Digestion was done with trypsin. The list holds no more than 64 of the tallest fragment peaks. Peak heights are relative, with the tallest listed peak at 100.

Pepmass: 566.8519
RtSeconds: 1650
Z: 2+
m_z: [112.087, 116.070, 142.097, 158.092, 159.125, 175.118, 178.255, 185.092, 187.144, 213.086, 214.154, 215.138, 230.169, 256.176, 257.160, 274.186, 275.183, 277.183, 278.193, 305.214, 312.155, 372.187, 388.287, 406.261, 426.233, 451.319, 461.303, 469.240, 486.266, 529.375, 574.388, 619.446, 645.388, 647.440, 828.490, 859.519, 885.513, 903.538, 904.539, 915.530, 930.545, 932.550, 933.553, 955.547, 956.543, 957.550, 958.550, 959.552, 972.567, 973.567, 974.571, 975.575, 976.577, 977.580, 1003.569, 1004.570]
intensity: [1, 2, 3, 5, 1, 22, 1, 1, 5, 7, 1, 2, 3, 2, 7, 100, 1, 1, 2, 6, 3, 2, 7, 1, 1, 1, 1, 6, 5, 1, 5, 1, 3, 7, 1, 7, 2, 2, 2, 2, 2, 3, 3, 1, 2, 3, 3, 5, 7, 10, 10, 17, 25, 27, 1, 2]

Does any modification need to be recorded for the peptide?
Affirmative: a TMTpro tag on K3.

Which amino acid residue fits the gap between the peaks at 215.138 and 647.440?
Subtraction gives 432.302, which matches the residue mass of lysine (K) with a TMTpro tag (432.302).

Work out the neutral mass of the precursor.
M = (m/z − 1.00728) × 2 = 1131.689 Da.

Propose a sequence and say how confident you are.
TIK(+304.21)PDVR
ID confidence: fairly confident, 90%

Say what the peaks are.
112.087,imm R-NH3
158.092,y1-NH3+
175.118,y1+
185.092,PD-CO internal
187.144,a2+
213.086,PD internal
215.138,b2+
256.176,y2-H2O+
257.160,y2-NH3+
274.186,y2+
305.214,whole tag
312.155,PDV internal
372.187,y3-NH3+
469.240,y4-NH3+
486.266,y4+
619.446,a3+
645.388,K(+304.21)PD internal
647.440,b3+
859.519,b5+

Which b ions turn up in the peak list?
b2, b3 and b5.